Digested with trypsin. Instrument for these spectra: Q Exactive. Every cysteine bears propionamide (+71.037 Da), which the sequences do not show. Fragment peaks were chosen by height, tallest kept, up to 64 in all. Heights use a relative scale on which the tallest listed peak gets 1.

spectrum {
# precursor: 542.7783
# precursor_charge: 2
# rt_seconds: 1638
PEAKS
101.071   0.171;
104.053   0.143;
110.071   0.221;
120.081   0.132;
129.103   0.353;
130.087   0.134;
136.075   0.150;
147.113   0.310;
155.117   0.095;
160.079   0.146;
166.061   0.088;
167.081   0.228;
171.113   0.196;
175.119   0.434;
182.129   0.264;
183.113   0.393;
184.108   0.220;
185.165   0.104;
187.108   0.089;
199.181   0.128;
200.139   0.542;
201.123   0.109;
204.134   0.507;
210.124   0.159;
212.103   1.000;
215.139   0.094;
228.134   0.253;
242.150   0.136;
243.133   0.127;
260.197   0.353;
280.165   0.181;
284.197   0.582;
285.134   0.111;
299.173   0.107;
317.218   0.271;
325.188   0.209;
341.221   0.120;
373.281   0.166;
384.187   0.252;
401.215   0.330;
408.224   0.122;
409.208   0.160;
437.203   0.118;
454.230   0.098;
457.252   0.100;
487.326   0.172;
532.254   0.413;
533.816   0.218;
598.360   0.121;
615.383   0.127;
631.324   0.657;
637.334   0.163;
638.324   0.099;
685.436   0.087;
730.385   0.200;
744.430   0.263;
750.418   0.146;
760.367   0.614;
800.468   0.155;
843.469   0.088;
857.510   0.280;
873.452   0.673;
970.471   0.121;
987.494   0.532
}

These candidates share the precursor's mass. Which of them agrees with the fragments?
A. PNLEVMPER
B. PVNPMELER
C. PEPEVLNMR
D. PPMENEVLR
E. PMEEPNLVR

Candidate A. Number of matched b and y ions: 10 for A, 3 for B, 2 for C, 2 for D and 3 for E.

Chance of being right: 0.99
Peaks accounted for: imm(M) at 104.053 | y1 at 175.119 | a2 at 184.108 | b2 at 212.103 | b3 at 325.188 | y3-NH3 at 384.187 | y3 at 401.215 | b4-NH3 at 437.203 | b4 at 454.230 | y4 at 532.254 | y5 at 631.324 | y6 at 760.367 | y7 at 873.452 | y8-NH3 at 970.471 | y8 at 987.494